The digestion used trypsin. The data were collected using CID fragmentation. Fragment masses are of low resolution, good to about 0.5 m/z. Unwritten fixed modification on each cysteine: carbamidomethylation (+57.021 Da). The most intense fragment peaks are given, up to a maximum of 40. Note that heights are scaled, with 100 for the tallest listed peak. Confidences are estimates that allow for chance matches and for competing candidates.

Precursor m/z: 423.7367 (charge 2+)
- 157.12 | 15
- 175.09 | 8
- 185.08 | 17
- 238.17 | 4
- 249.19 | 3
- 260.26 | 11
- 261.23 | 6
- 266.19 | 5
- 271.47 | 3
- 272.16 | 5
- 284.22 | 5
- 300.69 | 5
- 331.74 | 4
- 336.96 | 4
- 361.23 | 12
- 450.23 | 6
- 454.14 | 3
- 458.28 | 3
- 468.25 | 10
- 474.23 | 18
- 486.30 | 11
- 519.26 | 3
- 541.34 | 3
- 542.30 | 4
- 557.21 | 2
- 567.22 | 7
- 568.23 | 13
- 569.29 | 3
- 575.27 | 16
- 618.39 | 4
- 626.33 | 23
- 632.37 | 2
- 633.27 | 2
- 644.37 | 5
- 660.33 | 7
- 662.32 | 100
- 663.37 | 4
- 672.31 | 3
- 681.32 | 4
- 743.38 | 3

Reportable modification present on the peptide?
Modifications to report: none.

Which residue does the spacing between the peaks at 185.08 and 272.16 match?
Spacing 87.08 -> serine (S), residue mass 87.03.

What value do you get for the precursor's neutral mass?
The calculation (m/z − 1.00728) × 2 returns 845.459 Da.

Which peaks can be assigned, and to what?
- 175.09: y1 +R
- 361.23: y3 +GE
- 474.23: y4 +L
- 575.27: y5 +T
- 662.32: y6 +S
- 331.74: y6(2+)
- 185.08: b2 +AL
- 272.16: b3 +S
- 486.30: b5 +TL
- 672.31: b7 +GE
- 557.21: y5-18
- 468.25: b5-18
- 458.28: a5
- 157.12: a2 or y1-18
- 663.37: y6+i

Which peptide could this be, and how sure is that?
ALSTLGER, near certain